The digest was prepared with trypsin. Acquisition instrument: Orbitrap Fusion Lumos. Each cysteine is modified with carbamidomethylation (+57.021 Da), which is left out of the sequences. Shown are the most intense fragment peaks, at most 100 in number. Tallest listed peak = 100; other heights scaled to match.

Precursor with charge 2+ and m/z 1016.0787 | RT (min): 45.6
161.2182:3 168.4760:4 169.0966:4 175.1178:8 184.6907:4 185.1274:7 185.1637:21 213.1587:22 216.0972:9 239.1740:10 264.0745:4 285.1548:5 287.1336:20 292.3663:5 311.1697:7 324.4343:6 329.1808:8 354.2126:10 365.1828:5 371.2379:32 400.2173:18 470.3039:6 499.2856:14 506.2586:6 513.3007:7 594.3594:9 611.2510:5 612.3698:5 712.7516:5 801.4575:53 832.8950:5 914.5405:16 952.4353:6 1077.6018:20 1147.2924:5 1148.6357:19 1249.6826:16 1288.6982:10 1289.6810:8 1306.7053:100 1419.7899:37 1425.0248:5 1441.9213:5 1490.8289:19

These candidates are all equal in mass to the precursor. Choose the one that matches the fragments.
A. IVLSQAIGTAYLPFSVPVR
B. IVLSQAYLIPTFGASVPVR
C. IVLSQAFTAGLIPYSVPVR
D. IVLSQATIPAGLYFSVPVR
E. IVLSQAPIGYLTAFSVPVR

Answer: A
The b and y ions that match come to 13 for A, 7 for B, 7 for C, 7 for D and 7 for E.

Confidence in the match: 0.99
Marked peaks: y1 175.12; internal-AI 185.13; a2 185.16; b2 213.16; internal-SQ 216.10; internal-SQA 287.13; internal-LSQ-H2O 311.17; internal-LSQ 329.18; y3-NH3 354.21; y3 371.24; internal-LSQA 400.22; y4 470.30; b6-H2O 594.36; b6 612.37; y7 801.46; y8 914.54; y9 1077.60; y10 1148.64; y11 1249.68; y12-H2O 1288.70; y12-NH3 1289.68; y12 1306.71; y13 1419.79; y14 1490.83